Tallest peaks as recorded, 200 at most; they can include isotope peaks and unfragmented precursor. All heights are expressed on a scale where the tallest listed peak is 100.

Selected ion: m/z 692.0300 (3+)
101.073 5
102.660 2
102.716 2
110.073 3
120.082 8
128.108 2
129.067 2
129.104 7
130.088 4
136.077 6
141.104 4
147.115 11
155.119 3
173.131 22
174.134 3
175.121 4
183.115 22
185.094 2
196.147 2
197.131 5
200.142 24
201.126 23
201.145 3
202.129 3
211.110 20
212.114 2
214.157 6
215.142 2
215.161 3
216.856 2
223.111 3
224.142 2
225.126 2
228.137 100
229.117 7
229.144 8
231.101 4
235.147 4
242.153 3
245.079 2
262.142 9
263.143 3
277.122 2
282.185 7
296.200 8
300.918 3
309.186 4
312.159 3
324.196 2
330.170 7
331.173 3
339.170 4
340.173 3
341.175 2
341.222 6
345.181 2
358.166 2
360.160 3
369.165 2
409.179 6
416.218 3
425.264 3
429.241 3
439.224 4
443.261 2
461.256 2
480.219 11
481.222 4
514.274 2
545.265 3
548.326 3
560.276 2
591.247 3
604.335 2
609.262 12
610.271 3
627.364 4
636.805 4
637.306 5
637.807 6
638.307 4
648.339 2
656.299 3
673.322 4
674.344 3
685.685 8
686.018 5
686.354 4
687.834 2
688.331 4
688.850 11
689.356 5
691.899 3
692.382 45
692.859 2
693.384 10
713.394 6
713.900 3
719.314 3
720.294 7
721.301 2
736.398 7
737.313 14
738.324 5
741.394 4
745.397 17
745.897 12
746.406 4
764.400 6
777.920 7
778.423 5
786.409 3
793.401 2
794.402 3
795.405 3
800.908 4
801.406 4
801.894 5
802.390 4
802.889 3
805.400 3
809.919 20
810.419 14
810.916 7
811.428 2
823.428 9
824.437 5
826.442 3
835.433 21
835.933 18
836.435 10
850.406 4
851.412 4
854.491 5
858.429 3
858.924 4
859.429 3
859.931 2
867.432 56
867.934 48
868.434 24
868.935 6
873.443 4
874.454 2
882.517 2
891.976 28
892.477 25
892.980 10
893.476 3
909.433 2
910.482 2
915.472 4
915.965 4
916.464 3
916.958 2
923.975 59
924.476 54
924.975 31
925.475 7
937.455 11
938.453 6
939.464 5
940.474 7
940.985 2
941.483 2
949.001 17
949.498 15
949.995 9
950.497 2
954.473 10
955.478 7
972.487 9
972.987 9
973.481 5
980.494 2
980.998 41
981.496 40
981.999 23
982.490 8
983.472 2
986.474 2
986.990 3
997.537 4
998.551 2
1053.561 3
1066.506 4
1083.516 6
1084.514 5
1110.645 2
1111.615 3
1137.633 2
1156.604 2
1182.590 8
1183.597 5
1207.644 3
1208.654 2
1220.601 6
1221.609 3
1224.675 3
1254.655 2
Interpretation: INIDELRPSVSIQEAM(ox)DK - almost certain, 99%
Mods: oxidation on M16; Calculated mass: 2073.0412 Da; Mass error: +13.0 ppm; Explained intensity: 66%; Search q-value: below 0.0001; Residues the ladder does not order: P8-V10
Peak annotations:
* 147.115 = y1
* 262.142 = y2
* 409.179 = y3
* 480.219 = y4
* 609.262 = y5
* 369.165 = y6 2+
* 850.406 = y7
* 1220.601 = y11
* 688.850 = y12 2+
* 745.397 = y13 2+
* 809.919 = y14 2+
* 867.432 = y15 2+
* 923.975 = y16 2+
* 980.998 = y17 2+
* 228.137 = b2
* 341.222 = b3
* 854.491 = b7
* 1137.633 = b10
* 1224.675 = b11
* 129.104 = y1-H2O
* 130.088 = y1-NH3
* 345.181 = y3-CH4SO
* 416.218 = y4-CH4SO
* 545.265 = y5-CH4SO
* 591.247 = y5-H2O
* 673.322 = y6-CH4SO
* 719.314 = y6-H2O
* 720.294 = y6-NH3
* 360.160 = y6-H2O 2+
* 786.409 = y7-CH4SO
* 873.443 = y8-CH4SO
* 1156.604 = y11-CH4SO
* 713.394 = y13-CH4SO 2+
* 736.398 = y13-H2O 2+
* 777.920 = y14-CH4SO 2+
* 800.908 = y14-H2O 2+
* 835.433 = y15-CH4SO 2+
* 858.429 = y15-H2O 2+
* 858.924 = y15-NH3 2+
* 891.976 = y16-CH4SO 2+
* 949.001 = y17-CH4SO 2+
* 972.487 = y17-NH3 2+
* 211.110 = b2-NH3
* 324.196 = b3-NH3
* 439.224 = b4-NH3
* 1207.644 = b11-NH3
* 200.142 = a2
* 185.094 = PS internal
* 214.157 = IQ-CO internal
* 242.153 = IQ internal
* 245.079 = DE internal
* 358.166 = IDE internal
* 101.073 = immonium Q
* 201.145 = a2 iso1
* 212.114 = b2-NH3 iso1
* 263.143 = y2 iso1
* 481.222 = y4 iso1
* 610.271 = y5 iso1
* 689.356 = y12 2+ iso1
* 713.900 = y13-CH4SO 2+ iso1
* 721.301 = y6-NH3 iso1
* 745.897 = y13 2+ iso1
* 746.406 = y13 2+ iso2
* 778.423 = y14-CH4SO 2+ iso1
* 801.406 = y14-H2O 2+ iso1
* 810.419 = y14 2+ iso1
* 810.916 = y14 2+ iso2
* 835.933 = y15-CH4SO 2+ iso1
* 836.435 = y15-CH4SO 2+ iso2
* 851.412 = y7 iso1
* 859.429 = y15-NH3 2+ iso1
* 859.931 = y15-NH3 2+ iso2
* 867.934 = y15 2+ iso1
* 868.434 = y15 2+ iso2
* 868.935 = y15 2+ iso3
* 874.454 = y8-CH4SO iso1
* 892.477 = y16-CH4SO 2+ iso1
* 892.980 = y16-CH4SO 2+ iso2
* 893.476 = y16-CH4SO 2+ iso3
* 924.476 = y16 2+ iso1
* 924.975 = y16 2+ iso2
* 925.475 = y16 2+ iso3
* 949.498 = y17-CH4SO 2+ iso1
* 949.995 = y17-CH4SO 2+ iso2
* 950.497 = y17-CH4SO 2+ iso3
* 972.987 = y17-NH3 2+ iso1
* 973.481 = y17-NH3 2+ iso2
* 981.496 = y17 2+ iso1
* 981.999 = y17 2+ iso2
* 1208.654 = b11-NH3 iso1
* 1221.609 = y11 iso1
Probable second peptide in the scan: VTVEMSPYDLTK (2+, m/z 691.85): b2 201.126, b4 429.241, y7 823.428, y8 954.473, y9 1083.516, y10 1182.590

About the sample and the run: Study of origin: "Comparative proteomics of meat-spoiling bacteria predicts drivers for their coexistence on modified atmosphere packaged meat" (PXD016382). The sample was digested using trypsin. The mass spectrometer used was Q Exactive HF-X, with HCD as the fragmentation method.